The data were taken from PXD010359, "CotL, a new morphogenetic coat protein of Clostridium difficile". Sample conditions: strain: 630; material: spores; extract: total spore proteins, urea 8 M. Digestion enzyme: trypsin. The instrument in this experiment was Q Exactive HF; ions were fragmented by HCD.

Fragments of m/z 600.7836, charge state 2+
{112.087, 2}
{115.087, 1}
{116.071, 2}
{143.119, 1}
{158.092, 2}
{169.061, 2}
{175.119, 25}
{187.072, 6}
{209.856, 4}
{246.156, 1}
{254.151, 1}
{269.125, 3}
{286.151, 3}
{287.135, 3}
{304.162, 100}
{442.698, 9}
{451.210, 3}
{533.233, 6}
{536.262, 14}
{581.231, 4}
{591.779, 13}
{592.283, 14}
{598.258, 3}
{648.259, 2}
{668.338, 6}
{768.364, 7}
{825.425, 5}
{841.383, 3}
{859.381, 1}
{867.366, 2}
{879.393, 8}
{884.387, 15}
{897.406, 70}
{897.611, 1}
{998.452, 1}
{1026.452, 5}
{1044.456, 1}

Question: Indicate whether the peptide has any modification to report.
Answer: No modifications to list.

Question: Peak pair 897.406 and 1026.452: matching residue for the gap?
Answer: A residue mass of 129.043, that of glutamate (E), matches the observed gap of 129.046.

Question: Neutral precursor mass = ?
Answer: 1199.553 Da; that is (m/z − 1.00728) times 2.

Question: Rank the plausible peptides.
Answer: EGIPRDNDER [near certain]

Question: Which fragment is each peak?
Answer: 112.087 = imm. R-17, 158.092 = y1-17, 169.061 = b2-18, 175.119 = y1, 187.072 = b2, 286.151 = y2-18, 287.135 = y2-17, 304.162 = y2, 442.698 = y7-17(2+), 451.210 = y7(2+), 533.233 = y4, 536.262 = y9(2+), 591.779 = precursor-18(2+), 592.283 = precursor-18(2+) M+1, 598.258 = PRDND internal, 648.259 = y5, 668.338 = b6, 879.393 = b8-18, 884.387 = y7-17, 897.406 = b8, 998.452 = a9, 1026.452 = b9

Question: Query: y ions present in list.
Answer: y1, y2, y4, y5, y7 and y9.

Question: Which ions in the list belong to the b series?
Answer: b2, b6, b8 and b9.

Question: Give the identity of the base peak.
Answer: At m/z 304.162: y2, corresponding to the last 2 residues (ER), charge 1+.